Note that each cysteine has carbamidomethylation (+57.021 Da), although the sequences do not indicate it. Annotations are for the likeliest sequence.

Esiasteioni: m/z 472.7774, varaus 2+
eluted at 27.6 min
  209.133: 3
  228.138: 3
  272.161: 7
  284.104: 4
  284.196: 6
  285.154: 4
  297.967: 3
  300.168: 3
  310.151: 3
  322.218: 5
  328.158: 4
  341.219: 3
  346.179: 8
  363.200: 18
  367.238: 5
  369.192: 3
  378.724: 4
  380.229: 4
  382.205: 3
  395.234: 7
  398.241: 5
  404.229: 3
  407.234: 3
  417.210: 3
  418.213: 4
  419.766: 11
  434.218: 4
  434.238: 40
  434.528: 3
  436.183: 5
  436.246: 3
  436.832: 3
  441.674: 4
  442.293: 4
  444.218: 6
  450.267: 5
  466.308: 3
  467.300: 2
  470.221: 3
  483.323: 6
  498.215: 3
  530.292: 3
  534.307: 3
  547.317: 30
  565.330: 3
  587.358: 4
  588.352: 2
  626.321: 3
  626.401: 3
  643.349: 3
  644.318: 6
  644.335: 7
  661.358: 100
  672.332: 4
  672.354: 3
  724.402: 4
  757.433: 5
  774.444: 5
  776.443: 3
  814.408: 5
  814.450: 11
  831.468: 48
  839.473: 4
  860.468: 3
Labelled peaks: 363.200: y3 +STR; 434.238: y4 +A; 547.317: y5 +I; 661.358: y6 +N; 774.444: y7 +L; 831.468: y8 +G; 284.196: b3 +LGL; 398.241: b4 +N; 417.210: y4-NH3; 530.292: y5-NH3; 643.349: y6-H2O; 644.335: y6-NH3; 757.433: y7-NH3; 378.724: y7-H2O(2+); 814.450: y8-NH3; 407.234: y8-H2O(2+); 380.229: b4-H2O; 565.330: b6-NH3; 272.161: int. IAS; 285.154: int. GLN; 341.219: int. LNI
Suggested sequence: LGLNIASTR
Conf.: almost certain, 99%
Molecular formula: C40H73N13O13
Theoretical neutral mass: 943.5451 Da
Explained intensity: 65%
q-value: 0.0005
Protein: Flagellar biosynthesis protein FlhA (flhA, Q03845)
Observed mass: 943.540 Da
Order not fixed by the main ion series: S7-R9

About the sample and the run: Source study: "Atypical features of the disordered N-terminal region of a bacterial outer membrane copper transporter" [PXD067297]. Species: Caulobacter vibrioides NA1000. Digested with trypsin. For these measurements the instrument was timsTOF Pro.